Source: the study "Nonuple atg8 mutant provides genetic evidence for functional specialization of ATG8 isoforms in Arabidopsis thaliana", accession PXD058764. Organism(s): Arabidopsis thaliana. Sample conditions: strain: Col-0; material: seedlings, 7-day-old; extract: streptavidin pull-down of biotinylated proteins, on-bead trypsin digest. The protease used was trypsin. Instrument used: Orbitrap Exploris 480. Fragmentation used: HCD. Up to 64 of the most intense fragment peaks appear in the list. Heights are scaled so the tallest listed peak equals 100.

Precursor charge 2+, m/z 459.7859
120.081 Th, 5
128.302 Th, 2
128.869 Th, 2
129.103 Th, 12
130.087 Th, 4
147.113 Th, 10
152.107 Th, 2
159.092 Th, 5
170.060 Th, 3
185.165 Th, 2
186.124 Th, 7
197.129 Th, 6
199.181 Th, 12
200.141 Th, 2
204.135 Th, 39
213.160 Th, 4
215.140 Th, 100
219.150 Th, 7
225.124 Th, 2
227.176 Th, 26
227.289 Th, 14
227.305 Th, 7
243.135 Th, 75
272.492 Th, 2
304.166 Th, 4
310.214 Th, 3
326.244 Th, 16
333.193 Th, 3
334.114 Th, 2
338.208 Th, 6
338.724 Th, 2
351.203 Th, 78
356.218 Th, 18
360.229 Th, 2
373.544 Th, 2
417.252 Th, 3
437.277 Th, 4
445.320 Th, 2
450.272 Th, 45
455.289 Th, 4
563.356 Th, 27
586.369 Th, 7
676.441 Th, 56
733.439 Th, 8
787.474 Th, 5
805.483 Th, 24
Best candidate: LQ[Deamidated]LIVFGK, 99%
Modified residues: deamidation on Q2
Molecular formula: C45H75N9O11
Precursor error: -1.5 ppm
Intensity explained: 88%
Measured neutral mass: 917.557 Da
Stretches of unproven order: none
Ions assigned:
215.140 → a2
351.203 → y3
243.135 → b2
676.441 → y6
450.272 → y4
204.135 → y2
563.356 → y5
227.176 → LI internal
805.483 → y7
356.218 → b3
326.244 → LIV internal
129.103 → y1-H2O
199.181 → LI-CO internal
147.113 → y1
186.124 → y2-H2O
338.208 → b3-H2O
120.081 → F immonium
213.160 → IV internal
130.087 → y1-NH3
304.166 → VFG internal
455.289 → Q[Deamidated]LIV internal
333.193 → y3-H2O
417.252 → IVFG internal
185.165 → IV-CO internal
360.229 → IVF internal
225.124 → b2-H2O
338.724 → y6(2+)